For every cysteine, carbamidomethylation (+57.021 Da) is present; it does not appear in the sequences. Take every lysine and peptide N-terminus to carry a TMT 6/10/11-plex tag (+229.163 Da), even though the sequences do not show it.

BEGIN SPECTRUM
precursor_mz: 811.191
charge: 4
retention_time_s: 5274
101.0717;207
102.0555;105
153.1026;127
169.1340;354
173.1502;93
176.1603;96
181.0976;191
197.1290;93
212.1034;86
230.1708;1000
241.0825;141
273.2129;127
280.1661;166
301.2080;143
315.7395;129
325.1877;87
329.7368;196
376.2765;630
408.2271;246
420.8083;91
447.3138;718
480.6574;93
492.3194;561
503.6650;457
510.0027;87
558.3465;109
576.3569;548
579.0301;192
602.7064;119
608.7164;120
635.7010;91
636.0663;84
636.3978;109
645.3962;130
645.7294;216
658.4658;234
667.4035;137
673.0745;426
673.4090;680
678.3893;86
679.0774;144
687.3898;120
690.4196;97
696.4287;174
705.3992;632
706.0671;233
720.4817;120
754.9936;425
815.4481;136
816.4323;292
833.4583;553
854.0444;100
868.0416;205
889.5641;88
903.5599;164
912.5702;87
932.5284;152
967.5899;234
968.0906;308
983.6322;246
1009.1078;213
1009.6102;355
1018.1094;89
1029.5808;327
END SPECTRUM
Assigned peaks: 101.0717 -> imm(Q), 102.0555 -> imm(E), 169.1340 -> int PV-CO, 197.1290 -> int PV, 230.1708 -> whole tag, 273.2129 -> a1, 280.1661 -> y3-NH3^2, 301.2080 -> b1, 325.1877 -> int PVQ, 329.7368 -> b2^2, 376.2765 -> y1, 408.2271 -> y5-H2O^2, 447.3138 -> y2, 480.6574 -> b7^3, 492.3194 -> b5^2, 558.3465 -> y3-H2O, 576.3569 -> y3, 658.4658 -> b2, 687.3898 -> y4-H2O, 705.3992 -> y4, 720.4817 -> b7^2, 754.9936 -> b8-H3PO4^2, 815.4481 -> y5-H2O, 816.4323 -> y5-NH3, 833.4583 -> y5, 868.0416 -> b10-H3PO4^2, 903.5599 -> b11-H3PO4^2, 932.5284 -> y6, 967.5899 -> b12-H3PO4^2, 968.0906 -> b12-H3PO4^2 13C, 983.6322 -> b5, 1029.5808 -> y7
Plausible peptides:
#1 AKPLDVKS[+79.9663]PEAQT[+79.9663]PVQEEAK - 0.99
Chemical formula: C126[13C]16H239N29[15N]4O47P2
Bonds covered: 11 of 19
Protein: Neurofilament heavy polypeptide (Nefh, P19246)
Protein positions: 827-846
Taxon: Mus musculus
Measured neutral mass: 3240.735 Da
Order taken from the database: P3-D5, V6-K7, S8-T13

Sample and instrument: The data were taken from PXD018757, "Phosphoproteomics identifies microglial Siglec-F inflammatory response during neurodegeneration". Organism: Mus musculus. The sample: method: TMT labelled, phosphopeptide enrichment, LC-MS/MS. The peptides result from digestion with trypsin. Fragmentation was carried out by HCD.